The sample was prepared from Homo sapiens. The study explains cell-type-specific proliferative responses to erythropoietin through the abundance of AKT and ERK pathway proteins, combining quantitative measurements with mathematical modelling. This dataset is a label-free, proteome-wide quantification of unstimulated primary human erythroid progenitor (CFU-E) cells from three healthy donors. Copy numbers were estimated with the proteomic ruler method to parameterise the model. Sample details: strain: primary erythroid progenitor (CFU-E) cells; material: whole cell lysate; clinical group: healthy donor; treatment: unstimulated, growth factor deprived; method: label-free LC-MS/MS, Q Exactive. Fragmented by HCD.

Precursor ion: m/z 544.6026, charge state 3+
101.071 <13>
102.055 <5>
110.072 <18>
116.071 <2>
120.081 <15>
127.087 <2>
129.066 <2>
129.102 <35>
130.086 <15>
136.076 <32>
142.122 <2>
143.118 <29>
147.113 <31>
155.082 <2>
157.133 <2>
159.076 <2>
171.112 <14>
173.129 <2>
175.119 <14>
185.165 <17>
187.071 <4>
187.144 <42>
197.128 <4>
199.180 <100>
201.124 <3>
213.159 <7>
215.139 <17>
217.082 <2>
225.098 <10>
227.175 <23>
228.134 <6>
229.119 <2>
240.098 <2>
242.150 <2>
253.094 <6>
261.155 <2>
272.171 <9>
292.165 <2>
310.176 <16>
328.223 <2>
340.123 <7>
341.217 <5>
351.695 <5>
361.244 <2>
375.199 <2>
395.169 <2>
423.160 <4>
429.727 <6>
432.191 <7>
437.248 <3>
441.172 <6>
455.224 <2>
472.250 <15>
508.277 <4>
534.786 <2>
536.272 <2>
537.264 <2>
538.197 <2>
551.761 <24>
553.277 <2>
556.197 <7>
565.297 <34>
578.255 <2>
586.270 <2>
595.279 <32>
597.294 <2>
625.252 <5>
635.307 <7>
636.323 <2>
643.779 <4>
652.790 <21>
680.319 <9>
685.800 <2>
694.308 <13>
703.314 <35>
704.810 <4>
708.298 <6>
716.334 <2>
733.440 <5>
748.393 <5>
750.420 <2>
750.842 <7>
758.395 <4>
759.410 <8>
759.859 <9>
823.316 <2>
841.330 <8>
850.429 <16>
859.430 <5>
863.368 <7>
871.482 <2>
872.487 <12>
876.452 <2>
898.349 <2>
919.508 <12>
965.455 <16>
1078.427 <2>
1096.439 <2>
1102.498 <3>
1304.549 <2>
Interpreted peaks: 147.113 y1+; 310.176 y2+; 508.277 y4+; 565.297 y5+; 680.319 y6+; 850.429 y8+; 965.455 y9+; 551.761 y10++; 595.279 y11++; 652.790 y12++; 703.314 y13++; 759.859 y14++; 227.175 b2+; 328.223 b3+; 129.102 y1-H2O+; 130.086 y1-NH3+; 292.165 y2-H2O+; 586.270 y11-H2O++; 643.779 y12-H2O++; 694.308 y13-H2O++; 199.180 a2+; 127.087 int GP-CO; 143.118 int GL-CO; 155.082 int GP; 171.112 int GL; 187.144 int LT-CO; 197.128 int LT-H2O; 201.124 int LD-CO; 215.139 int LT; 217.082 int TN[+0.9840]; 225.098 int SH; 229.119 int LD; 253.094 int HD; 340.123 int N[+0.9840]SH; 441.172 int TN[+0.9840]SH; 110.072 imm(H); 136.076 imm(Y)
Top hit: LLTN[+0.9840]SHDGLDGPTYK [99%]
Modified residues: deamidation on N4
Molecular formula: C71H110N18O26
Calculated monoisotopic mass: 1630.7839 Da
Protein's organism: Homo sapiens
Order not shown by the fragments: G8-L9, P12-T13